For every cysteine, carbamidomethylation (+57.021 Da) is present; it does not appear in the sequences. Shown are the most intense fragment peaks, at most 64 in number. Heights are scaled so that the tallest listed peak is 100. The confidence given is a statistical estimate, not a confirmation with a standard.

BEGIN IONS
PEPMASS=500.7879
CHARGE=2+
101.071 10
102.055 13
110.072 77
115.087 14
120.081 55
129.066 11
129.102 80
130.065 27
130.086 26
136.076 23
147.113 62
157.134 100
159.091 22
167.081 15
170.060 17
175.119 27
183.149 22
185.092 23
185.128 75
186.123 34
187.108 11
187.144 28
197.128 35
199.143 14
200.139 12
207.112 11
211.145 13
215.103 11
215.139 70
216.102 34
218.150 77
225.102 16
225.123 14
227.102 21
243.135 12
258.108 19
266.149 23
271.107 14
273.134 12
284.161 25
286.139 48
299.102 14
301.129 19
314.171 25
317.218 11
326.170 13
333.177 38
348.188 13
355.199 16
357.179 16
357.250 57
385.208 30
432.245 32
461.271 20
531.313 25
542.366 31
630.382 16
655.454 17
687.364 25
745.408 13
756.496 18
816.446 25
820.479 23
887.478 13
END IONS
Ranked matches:
1. LAADVVVDAK [99%]
Mods: none; Elemental formula: C44H77N11O15; Calculated monoisotopic mass: 999.5601 Da; Error: +1.2 ppm; Share of listed intensity explained: 42%; Backbone bonds with an ion: 9 of 9; Species: Neurospora crassa; Observed mass: 999.561 Da; Residues whose order the peaks leave open: none
Ion assignments: {"y1": 147.113, "y2": 218.150, "y3": 333.177, "y4": 432.245, "y5": 531.313, "y6": 630.382, "y7": 745.408, "y8": 816.446, "y9": 887.478, "b2": 185.128, "y1-H2O": 129.102, "y1-NH3": 130.086, "y2-H2O": 200.139, "a2": 157.134, "AAD internal": 258.108, "ADV internal": 286.139, "DVV internal": 314.171, "AADV internal": 357.179, "ADVV internal": 385.208}

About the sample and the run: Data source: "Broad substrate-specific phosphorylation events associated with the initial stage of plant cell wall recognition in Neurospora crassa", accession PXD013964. Origin (species): Neurospora crassa. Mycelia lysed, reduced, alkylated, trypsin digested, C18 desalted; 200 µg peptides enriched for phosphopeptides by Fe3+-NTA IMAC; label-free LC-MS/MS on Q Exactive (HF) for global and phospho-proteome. Conditions of this sample: strain: FGSC 2489; genotype: wild type; medium: Vogel's salts, pre-grown on 2% sucrose; treatment: glucomannodextrins; dose: 2 mM; time: 2 minute. Digestion enzyme: trypsin.